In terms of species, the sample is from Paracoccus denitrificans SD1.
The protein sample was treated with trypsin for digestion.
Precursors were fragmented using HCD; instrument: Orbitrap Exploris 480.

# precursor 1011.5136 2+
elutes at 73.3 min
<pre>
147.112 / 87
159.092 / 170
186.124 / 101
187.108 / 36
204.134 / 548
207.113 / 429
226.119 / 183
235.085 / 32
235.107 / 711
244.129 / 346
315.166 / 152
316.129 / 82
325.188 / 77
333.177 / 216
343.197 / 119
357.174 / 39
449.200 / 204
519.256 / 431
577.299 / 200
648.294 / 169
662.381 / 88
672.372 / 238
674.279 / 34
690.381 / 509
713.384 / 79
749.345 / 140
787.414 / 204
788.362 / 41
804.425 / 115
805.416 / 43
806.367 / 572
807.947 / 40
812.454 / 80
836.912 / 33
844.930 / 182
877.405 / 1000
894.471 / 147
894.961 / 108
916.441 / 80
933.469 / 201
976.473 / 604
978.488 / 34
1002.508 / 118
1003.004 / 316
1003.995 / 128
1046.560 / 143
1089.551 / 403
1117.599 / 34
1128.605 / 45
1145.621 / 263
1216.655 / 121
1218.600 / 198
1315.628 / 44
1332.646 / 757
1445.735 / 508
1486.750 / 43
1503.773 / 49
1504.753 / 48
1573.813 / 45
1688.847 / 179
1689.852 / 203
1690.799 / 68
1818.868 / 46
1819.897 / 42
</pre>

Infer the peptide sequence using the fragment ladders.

The neutral mass is 2021.013 Da for the 2+ precursor at m/z 1011.5136.

y-ion ladder, read starting at the C-terminus, from H2O plus a proton (19.018):
y1 147.112: +128.094 = K
y2 204.134: +57.022 = G
y3 333.177: +129.043 = E
y4 519.256: +186.079 = W
y5 648.294: +129.038 = E
y6 749.345: +101.051 = T
y7 806.367: +57.022 = G
y8 877.405: +71.038 = A
y9 976.473: +99.068 = V
y10 1089.551: +113.078 = L/I
y11 1218.600: +129.049 = E
y12 1332.646: +114.046 = N
y13 1445.735: +113.089 = L/I
y14 1573.813: +128.078 = K
y15 1688.847: +115.034 = D
The last y ion falls 333.17 short of MH+, which corresponds to a gap that this step does not resolve

b ions, from the N-terminus, starting at a proton (1.007):
b2 235.107: +234.100 = a gap that fits A + Y, or F + S, or H + P (order open)
b4 449.200: +214.093 = a gap that fits D + V (order open)
b5 577.299: +128.099 = K
b6 690.381: +113.082 = L/I
b7 804.425: +114.044 = N
b8 933.469: +129.044 = E
b9 1046.560: +113.091 = L/I
b10 1145.621: +99.061 = V
b11 1216.655: +71.034 = A
b ion 1503.773: +287.118 = a gap that fits T + W (order open)
b ion 1689.852: +186.079 = W
MH+ minus water minus the last b ion: 314.16 = a gap that fits K + W, or Q + W (order open)

Between the cleavages of b 235.107 and y 1688.847, by the precursor mass: 99.07 = V

Result: <234.100>VDKLNELVAGTEWEGK, incomplete where a mass is shown. L stands for leucine or isoleucine, which have the same mass.

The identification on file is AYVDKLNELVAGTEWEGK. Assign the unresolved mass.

Gap 234.100 -> AY (234.100)
Peptide mass: 2021.011 Da (calculated).

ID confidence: 99%
Matched peaks: 147.112 = y1 | 159.092 = Imm-W | 186.124 = y2-H2O | 187.108 = y2-NH3 | 204.134 = y2 | 207.113 = a2 | 235.107 = b2 | 244.129 = internal-DK | 315.166 = y3-H2O | 316.129 = internal-EW | 333.177 = y3 | 343.197 = internal-VDK | 357.174 = internal-LNE | 449.200 = b4 | 519.256 = y4 | 577.299 = b5 | 648.294 = y5 | 672.372 = b6-H2O | 690.381 = b6 | 749.345 = y6 | 787.414 = y14++ | 788.362 = y7-H2O | 804.425 = b7 | 806.367 = y7 | 836.912 = b15-NH3++ | 844.930 = y15++ | 877.405 = y8 | 894.471 = y16++ | 916.441 = b8-NH3 | 933.469 = b8 | 976.473 = y9 | 1002.508 = prec-H2O++ | 1003.004 = prec-NH3++ | 1046.560 = b9 | 1089.551 = y10 | 1128.605 = b10-NH3 | 1145.621 = b10 | 1216.655 = b11 | 1218.600 = y11 | 1315.628 = y12-NH3 | 1332.646 = y12 | 1445.735 = y13 | 1486.750 = b14-NH3 | 1503.773 = b14 | 1573.813 = y14 | 1688.847 = y15 | 1689.852 = b15